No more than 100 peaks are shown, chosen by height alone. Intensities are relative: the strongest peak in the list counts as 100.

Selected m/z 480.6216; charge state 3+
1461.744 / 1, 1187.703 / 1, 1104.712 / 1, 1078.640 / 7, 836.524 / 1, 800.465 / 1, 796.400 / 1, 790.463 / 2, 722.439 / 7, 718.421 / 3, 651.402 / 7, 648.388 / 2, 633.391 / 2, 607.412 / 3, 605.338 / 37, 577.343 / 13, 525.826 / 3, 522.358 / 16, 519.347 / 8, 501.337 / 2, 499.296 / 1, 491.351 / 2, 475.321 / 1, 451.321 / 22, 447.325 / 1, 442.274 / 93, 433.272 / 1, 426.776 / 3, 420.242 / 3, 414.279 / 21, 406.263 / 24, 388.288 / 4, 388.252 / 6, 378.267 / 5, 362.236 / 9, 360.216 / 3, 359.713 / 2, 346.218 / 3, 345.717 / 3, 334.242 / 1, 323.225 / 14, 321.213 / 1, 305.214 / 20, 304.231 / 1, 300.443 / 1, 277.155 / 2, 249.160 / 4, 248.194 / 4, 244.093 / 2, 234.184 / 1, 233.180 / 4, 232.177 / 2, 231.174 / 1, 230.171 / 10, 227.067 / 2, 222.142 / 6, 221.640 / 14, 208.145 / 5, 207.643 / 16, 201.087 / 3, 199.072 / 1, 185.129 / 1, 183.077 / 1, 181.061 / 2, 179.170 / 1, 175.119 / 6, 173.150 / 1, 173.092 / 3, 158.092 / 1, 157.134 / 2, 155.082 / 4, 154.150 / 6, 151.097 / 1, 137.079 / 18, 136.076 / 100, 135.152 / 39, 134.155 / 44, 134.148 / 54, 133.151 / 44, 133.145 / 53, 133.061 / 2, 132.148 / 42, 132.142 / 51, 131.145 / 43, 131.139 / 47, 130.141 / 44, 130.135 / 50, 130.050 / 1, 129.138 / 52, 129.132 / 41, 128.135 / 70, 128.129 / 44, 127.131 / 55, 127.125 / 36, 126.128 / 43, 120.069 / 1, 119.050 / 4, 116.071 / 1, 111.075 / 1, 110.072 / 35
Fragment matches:
110.07 immonium H
111.08 immonium H M+1
126.13 reporter ion
127.13 reporter ion
127.13 reporter ion
128.13 reporter ion
128.14 reporter ion
129.13 reporter ion
129.14 reporter ion
130.14 reporter ion
130.14 reporter ion
131.14 reporter ion
131.15 reporter ion
132.14 reporter ion
132.15 reporter ion
133.15 reporter ion
133.15 reporter ion
134.15 reporter ion
134.16 reporter ion
135.15 reporter ion
136.08 immonium Y
137.08 immonium Y M+1
157.13 int(LA-CO)
173.09 int(AE-CO)
183.08 int(AE-H2O)
185.13 int(LA)
201.09 int(AE)
221.64 b1^2
222.14 b1^2 M+1
249.16 int(YL-CO)
277.16 int(YL)
305.21 intact tag
359.71 b3^2
414.28 a1
442.27 b1
451.32 y1
522.36 y2
577.34 a2
605.34 b2
633.39 y3-H2O
651.40 y3
718.42 b3
722.44 y4
Candidates: {"(+304.21)-HYLAEAK(+304.21)": "98%"}
Mods: a TMTpro tag on the N-terminus and a TMTpro tag on K7
Calculated mass: 1438.8429 Da
Precursor error: +0.0 ppm
Bonds covered: 6 of 6
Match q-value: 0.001
Neutral mass: 1438.843 Da
Order not shown by the fragments: none

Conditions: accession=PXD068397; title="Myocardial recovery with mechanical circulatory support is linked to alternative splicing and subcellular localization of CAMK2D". The origin of the sample is Homo sapiens. The sample was digested using trypsin. Recorded on Q Exactive HF-X. Note that fragments of known charge are reported as if singly charged.